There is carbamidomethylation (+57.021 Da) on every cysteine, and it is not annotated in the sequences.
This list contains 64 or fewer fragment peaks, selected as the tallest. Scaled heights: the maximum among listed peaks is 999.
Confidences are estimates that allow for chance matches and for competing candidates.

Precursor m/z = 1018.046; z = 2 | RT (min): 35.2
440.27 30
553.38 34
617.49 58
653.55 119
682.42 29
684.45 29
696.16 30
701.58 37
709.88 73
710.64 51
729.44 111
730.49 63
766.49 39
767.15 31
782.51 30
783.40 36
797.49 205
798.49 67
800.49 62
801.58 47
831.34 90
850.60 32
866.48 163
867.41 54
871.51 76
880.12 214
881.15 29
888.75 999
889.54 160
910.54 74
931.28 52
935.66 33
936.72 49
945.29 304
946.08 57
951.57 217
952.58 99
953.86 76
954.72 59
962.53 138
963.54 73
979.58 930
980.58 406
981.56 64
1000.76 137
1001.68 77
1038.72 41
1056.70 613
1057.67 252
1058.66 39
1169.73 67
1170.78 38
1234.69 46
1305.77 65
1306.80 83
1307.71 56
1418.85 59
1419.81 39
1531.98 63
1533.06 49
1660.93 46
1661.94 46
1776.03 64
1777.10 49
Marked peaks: 617.49 y5 | 653.55 b12^2 | 729.44 b6 | 730.49 y6 | 801.58 y7 | 831.34 b15^2 | 866.48 b7 | 867.41 b7 isotope | 888.75 b16^2 | 945.29 b17^2 | 951.57 a8 | 962.53 b8-NH3 | 963.54 b8-NH3 isotope | 979.58 b8 | 980.58 b8 isotope | 1038.72 y10-H2O | 1056.70 y10 | 1057.67 y10 isotope | 1169.73 y11 | 1170.78 y11 isotope | 1234.69 b11 | 1305.77 b12 | 1306.80 y12 | 1307.71 y12 isotope | 1531.98 b14 | 1533.06 b14 isotope | 1660.93 b15 | 1661.94 b15 isotope | 1776.03 b16 | 1777.10 b16 isotope
Rank 1: NREISEHIPSAALIEDIK
Chance of being right: 99%
Molecular formula: C88H147N25O30
Cleavages seen: 10 of 17
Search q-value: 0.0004
Protein match: Small ribosomal subunit protein uS9 (rpsI, P21470)
Position in protein: 32-49
Protein's organism: Bacillus subtilis
Measured neutral mass: 2034.077 Da
Specificity: one end was not made by the enzyme

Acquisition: Sampled organism(s): Bacillus subtilis subsp. subtilis str. 168. Digestion protease: trypsin. The spectra were recorded with CID fragmentation. Fragments were measured at unit resolution, so match them within 0.5 m/z.